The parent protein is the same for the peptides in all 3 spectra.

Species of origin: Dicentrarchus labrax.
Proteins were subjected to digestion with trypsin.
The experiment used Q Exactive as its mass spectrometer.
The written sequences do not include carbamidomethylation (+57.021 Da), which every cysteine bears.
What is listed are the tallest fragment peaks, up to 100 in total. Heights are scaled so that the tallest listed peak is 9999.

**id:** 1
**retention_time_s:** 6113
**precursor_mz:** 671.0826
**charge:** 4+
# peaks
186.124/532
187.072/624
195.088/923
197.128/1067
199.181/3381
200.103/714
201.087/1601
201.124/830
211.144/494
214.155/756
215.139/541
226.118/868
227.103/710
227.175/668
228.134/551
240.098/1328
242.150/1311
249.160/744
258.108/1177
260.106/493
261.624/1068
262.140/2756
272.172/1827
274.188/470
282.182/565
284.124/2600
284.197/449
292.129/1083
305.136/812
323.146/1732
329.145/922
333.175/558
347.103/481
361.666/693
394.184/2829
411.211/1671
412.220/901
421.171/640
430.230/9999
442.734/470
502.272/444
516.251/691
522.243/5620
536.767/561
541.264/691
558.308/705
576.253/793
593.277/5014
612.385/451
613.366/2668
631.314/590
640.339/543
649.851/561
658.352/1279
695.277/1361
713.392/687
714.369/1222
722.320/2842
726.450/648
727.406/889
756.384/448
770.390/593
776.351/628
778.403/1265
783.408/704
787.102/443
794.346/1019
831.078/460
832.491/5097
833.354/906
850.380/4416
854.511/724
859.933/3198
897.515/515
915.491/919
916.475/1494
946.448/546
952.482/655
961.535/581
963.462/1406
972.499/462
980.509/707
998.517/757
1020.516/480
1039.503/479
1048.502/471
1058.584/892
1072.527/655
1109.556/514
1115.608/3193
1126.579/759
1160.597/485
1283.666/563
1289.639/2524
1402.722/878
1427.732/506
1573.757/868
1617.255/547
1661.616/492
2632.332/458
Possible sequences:
#1 HGQAQAEQIYQELLERDLEPADK (99%)
Interpreted peaks: 262.14 -> y2; 333.18 -> y3; 430.23 -> y4; 1072.53 -> y9; 536.77 -> y9++; 649.85 -> y11++; 1427.73 -> y12; 714.37 -> y12++; 778.40 -> y13++; 859.93 -> y14++; 916.48 -> y15++; 980.51 -> y16++; 195.09 -> b2; 323.15 -> b3; 394.18 -> b4; 522.24 -> b5; 261.62 -> b5++; 593.28 -> b6; 722.32 -> b7; 361.67 -> b7++; 850.38 -> b8; 963.46 -> b9; 412.22 -> y4-H2O; 541.26 -> y5-H2O; 305.14 -> b3-H2O; 576.25 -> b6-NH3; 833.35 -> b8-NH3; 187.07 -> int AD; 199.18 -> int LL-CO; 200.10 -> int QA; 201.09 -> int AE; 214.16 -> int QI-CO; 227.10 -> int EP; 227.18 -> int LL; 240.10 -> int EQ-H2O; 242.15 -> int QI; 258.11 -> int EQ; 284.12 -> int PAD; 292.13 -> int YQ; 329.15 -> int QAE; 421.17 -> int YQE

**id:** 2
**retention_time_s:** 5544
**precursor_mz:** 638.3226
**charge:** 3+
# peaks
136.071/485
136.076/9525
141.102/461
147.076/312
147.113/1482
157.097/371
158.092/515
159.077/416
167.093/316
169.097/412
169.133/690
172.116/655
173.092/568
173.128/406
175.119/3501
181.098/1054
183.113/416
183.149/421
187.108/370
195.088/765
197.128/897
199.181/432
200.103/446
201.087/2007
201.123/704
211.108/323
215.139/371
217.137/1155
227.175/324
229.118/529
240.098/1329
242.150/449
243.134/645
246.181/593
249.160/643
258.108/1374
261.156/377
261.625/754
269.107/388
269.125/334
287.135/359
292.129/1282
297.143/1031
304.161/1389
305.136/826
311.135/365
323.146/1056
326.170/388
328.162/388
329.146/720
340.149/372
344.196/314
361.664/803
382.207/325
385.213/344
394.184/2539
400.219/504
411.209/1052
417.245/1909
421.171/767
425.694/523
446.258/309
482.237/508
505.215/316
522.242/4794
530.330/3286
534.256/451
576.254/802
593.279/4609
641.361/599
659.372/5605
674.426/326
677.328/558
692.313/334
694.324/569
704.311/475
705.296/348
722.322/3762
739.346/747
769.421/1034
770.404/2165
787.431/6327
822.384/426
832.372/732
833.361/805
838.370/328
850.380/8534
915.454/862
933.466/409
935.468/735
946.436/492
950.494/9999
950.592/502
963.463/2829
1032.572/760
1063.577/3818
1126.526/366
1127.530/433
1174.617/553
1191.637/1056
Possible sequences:
#1 HGQAQAEQIYQELLER (99%)
Interpreted peaks: 175.12 -> y1; 304.16 -> y2; 417.25 -> y3; 530.33 -> y4; 659.37 -> y5; 787.43 -> y6; 950.49 -> y7; 1063.58 -> y8; 1191.64 -> y9; 195.09 -> b2; 323.15 -> b3; 394.18 -> b4; 522.24 -> b5; 261.63 -> b5++; 593.28 -> b6; 297.14 -> b6++; 722.32 -> b7; 361.66 -> b7++; 850.38 -> b8; 425.69 -> b8++; 963.46 -> b9; 482.24 -> b9++; 1126.53 -> b10; 692.31 -> b12++; 158.09 -> y1-NH3; 287.14 -> y2-NH3; 400.22 -> y3-NH3; 641.36 -> y5-H2O; 769.42 -> y6-H2O; 770.40 -> y6-NH3; 385.21 -> y6-H2O++; 933.47 -> y7-NH3; 1174.62 -> y9-NH3; 305.14 -> b3-H2O; 505.22 -> b5-NH3; 576.25 -> b6-NH3; 704.31 -> b7-H2O; 705.30 -> b7-NH3; 832.37 -> b8-H2O; 833.36 -> b8-NH3; 946.44 -> b9-NH3; 167.09 -> a2; 694.32 -> a7; 822.38 -> a8; 935.47 -> a9; 173.09 -> int AE-CO; 199.18 -> int LL-CO; 200.10 -> int QA; 201.09 -> int AE; 215.14 -> int EL-CO; 227.18 -> int LL; 240.10 -> int EQ-H2O; 242.15 -> int QI; 243.13 -> int EL; 258.11 -> int EQ; 292.13 -> int YQ; 311.14 -> int QAE-H2O; 328.16 -> int QAQ; 329.15 -> int QAE; 421.17 -> int YQE; 534.26 -> int EQIY; 136.08 -> Y immonium; 1127.53 -> b10 isotope

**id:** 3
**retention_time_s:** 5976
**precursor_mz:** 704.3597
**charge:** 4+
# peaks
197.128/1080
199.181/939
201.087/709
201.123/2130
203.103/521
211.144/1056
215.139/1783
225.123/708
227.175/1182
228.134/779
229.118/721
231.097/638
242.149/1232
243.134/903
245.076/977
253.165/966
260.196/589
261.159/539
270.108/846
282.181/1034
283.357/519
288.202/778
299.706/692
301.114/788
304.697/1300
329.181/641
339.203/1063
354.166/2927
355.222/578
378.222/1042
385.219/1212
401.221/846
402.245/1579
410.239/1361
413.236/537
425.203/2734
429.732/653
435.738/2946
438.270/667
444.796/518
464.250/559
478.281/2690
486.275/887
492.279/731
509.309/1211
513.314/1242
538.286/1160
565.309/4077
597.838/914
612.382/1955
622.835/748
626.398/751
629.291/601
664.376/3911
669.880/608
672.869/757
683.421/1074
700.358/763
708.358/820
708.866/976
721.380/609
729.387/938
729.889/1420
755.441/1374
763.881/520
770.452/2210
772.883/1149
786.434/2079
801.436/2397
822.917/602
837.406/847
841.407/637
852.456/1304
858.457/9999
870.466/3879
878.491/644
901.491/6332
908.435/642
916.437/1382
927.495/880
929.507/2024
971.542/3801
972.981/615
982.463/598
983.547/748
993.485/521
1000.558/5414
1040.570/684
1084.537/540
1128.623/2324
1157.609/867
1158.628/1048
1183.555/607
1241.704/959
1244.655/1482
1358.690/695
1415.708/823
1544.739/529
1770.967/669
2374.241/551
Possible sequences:
#1 LRDKLEDIGTEEGNSWLGHVYNLR (99%)
Interpreted peaks: 288.20 -> y2; 402.25 -> y3; 565.31 -> y4; 664.38 -> y5; 801.44 -> y6; 401.22 -> y6++; 858.46 -> y7; 429.73 -> y7++; 971.54 -> y8; 486.28 -> y8++; 1157.61 -> y9; 1244.66 -> y10; 622.84 -> y10++; 1358.69 -> y11; 1415.71 -> y12; 708.36 -> y12++; 772.88 -> y13++; 837.41 -> y14++; 916.44 -> y16++; 972.98 -> y17++; 385.22 -> b3; 513.31 -> b4; 626.40 -> b5; 755.44 -> b6; 378.22 -> b6++; 870.47 -> b7; 435.74 -> b7++; 983.55 -> b8; 492.28 -> b8++; 1040.57 -> b9; 700.36 -> b12++; 763.88 -> y13-H2O++; 253.17 -> b2-NH3; 304.70 -> b5-H2O++; 852.46 -> b7-H2O; 201.12 -> int DI-CO; 203.10 -> int TE-CO; 215.14 -> int LE-CO; 225.12 -> int LE-H2O; 228.13 -> int NL; 229.12 -> int DI; 231.10 -> int TE; 243.13 -> int LE; 245.08 -> int ED; 301.11 -> int EGN; 708.87 -> y12++ isotope

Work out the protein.
Interferon-induced protein with tetratricopeptide repeats 1-like (A0A8C4E7B8).

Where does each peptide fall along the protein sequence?
LRDKLEDIGTEEGNSWLGHVYNLR (34-57), HGQAQAEQIYQELLER (344-359), HGQAQAEQIYQELLERDLEPADK (344-366).

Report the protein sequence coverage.
Covered residues: 47/436 (11%).